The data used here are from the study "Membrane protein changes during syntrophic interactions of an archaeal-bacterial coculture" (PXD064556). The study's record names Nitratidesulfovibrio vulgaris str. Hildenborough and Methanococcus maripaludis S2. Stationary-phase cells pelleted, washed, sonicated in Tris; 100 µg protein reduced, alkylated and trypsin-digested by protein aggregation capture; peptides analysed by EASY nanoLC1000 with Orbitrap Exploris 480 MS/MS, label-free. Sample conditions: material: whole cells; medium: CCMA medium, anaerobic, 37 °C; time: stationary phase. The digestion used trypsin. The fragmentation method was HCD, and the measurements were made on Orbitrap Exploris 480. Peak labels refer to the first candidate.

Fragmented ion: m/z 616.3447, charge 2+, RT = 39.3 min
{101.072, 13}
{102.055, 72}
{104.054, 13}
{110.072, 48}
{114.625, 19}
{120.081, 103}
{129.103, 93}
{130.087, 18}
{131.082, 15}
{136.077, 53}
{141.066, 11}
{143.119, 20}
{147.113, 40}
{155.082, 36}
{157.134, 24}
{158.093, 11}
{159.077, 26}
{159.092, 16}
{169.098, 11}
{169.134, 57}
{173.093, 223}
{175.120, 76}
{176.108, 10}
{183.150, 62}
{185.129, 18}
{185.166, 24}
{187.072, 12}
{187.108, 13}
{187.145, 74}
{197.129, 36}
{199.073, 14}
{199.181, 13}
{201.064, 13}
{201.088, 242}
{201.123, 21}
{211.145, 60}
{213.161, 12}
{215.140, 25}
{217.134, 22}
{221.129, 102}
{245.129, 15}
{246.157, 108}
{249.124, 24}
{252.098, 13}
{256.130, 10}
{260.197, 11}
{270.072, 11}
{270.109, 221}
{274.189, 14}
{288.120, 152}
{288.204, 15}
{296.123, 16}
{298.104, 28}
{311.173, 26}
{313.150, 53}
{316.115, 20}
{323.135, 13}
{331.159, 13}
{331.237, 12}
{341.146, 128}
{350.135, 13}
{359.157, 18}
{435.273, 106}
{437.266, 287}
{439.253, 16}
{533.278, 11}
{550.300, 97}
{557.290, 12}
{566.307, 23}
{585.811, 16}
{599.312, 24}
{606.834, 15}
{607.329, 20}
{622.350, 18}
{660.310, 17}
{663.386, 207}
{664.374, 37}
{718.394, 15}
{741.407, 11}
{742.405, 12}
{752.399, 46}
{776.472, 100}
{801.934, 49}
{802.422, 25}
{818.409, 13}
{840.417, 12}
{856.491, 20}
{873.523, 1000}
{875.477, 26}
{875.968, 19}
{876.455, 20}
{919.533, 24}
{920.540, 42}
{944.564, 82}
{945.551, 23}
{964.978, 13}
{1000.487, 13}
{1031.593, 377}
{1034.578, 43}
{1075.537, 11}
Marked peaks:
ion	m/z
y1 +R	175.120
y2 +L	288.204
y3 +F	435.273
y4 +D	550.300
y5 +I	663.386
y6 +L	776.472
y7 +P	873.523
y7^2+	437.266
y8 +A	944.564
y9 +S	1031.593
b2 +AE	201.088
b3 +S	288.120
b4 +A	359.157
y1-NH3	158.093
y4-NH3	533.278
y7-NH3	856.491
b3-H2O	270.109
b4-H2O	341.146
b7-H2O	664.374
a2	173.093
parent-H2O^2+	607.329
int(SA-CO)	131.082
int(SA-H2O)	141.066
int(SA)	159.077
int(AP)	169.098
int(PL-CO)	183.150
int(PL)	211.145
int(SAP)	256.130
E immonium	102.055
F immonium	120.081
Call: AESAPLIDFLR, probability 99%
Mods: none
Chemical formula: C56H90N14O17
Explained intensity: 68%
Neutral mass: 1230.675 Da
Residues whose order the peaks leave open: A1-E2